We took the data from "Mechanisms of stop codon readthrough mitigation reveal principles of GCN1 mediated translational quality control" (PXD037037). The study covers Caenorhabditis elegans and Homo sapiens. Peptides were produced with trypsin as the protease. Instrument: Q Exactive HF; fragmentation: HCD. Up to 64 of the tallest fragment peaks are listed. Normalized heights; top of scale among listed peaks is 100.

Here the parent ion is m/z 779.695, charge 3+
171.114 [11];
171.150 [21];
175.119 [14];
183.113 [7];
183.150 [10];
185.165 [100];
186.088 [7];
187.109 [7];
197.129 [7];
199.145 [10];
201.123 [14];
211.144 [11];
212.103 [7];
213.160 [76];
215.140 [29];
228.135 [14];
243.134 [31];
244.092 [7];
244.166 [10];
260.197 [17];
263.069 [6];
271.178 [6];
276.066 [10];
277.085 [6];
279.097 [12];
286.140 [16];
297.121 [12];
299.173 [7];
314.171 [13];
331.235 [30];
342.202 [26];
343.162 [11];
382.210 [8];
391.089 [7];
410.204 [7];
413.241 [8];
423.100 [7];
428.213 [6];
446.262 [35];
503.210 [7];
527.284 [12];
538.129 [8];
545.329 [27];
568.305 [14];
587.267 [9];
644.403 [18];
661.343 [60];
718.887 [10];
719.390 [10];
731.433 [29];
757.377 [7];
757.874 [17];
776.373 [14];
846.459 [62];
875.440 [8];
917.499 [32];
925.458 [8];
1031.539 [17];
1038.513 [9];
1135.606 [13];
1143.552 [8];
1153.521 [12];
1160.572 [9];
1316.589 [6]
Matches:
1. VLEAGGLDC(cam)DM(ox)ENAN(deam)SVVDALK, probability 99%
Modified residues: carbamidomethylation on C9, oxidation on M11 and deamidation on N15
Explained intensity: 69%
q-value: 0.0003
Observed mass: 2336.063 Da
Stretches of unproven order: V1-L2, L7-M11, L21-K22
Fragment matches:
internal-GL 171.114
internal-VV-CO 171.150
a_2 185.165
internal-NA 186.088
internal-SV 187.109
internal-VV 199.145
b_2 213.160
internal-LE-CO 215.140
internal-GGL 228.135
internal-LE 243.134
internal-EN 244.092
y_2 260.197
internal-DM(ox) 263.069
internal-DC(cam) 276.066
internal-M(ox)E 277.085
internal-GLD 286.140
internal-AGGL 299.173
internal-LEA 314.171
y_3 331.235
b_3 342.202
internal-GGLD 343.162
internal-DC(cam)D 391.089
b_4 413.241
internal-C(cam)DM(ox) 423.100
y_4 446.262
b_6 527.284
internal-DC(cam)DM(ox) 538.129
y_5 545.329
y_6 644.403
y_7 731.433
y_8 846.459
y_9 917.499
y_10 1031.539
y_11-NH3 1143.552
y_11 1160.572